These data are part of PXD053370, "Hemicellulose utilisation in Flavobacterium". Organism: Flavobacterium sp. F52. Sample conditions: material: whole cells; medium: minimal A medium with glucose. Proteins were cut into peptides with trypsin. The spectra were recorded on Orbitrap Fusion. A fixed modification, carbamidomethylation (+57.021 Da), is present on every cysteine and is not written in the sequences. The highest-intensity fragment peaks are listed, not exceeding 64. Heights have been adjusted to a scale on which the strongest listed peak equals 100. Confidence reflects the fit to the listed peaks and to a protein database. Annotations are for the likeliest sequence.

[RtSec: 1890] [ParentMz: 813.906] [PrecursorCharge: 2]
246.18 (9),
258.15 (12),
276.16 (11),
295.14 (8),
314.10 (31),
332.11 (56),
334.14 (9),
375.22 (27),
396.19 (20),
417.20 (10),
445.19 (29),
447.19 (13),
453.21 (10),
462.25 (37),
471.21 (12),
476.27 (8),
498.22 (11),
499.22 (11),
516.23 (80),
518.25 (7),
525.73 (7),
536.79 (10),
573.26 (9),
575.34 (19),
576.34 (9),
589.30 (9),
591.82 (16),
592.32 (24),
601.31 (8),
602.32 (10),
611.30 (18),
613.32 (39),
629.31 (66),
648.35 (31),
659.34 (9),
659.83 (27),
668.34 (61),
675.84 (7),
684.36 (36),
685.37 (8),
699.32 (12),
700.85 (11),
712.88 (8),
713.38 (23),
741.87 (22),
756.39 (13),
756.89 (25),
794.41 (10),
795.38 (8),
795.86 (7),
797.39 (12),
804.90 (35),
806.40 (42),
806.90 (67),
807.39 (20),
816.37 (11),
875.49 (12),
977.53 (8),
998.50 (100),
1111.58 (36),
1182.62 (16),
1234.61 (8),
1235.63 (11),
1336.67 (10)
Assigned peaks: 276.16 = y2+; 375.22 = y3+; 476.27 = y4+; 613.32 = y5+; 684.36 = y6+; 998.50 = y8+; 1111.58 = y9+; 1182.62 = y10+; 591.82 = y10++; 648.35 = y11++; 712.88 = y12++; 756.39 = y13++; 332.11 = b3+; 445.19 = b4+; 516.23 = b5+; 629.31 = b6+; 258.15 = y2-H2O+; 794.41 = y7-H2O+; 314.10 = b3-H2O+; 498.22 = b5-H2O+; 611.30 = b6-H2O+; 797.39 = b7-H2O+; 417.20 = a4+; 601.31 = a6+; 804.90 = prec-H2O++
Proposed sequence: DSELALWQAHTVEK
ID confidence: 99%
Alternatives: none
Mods: none | Theoretical neutral mass: 1625.8049 Da | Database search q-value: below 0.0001 | Residues the ladder does not order: W7-Q8, E13-K14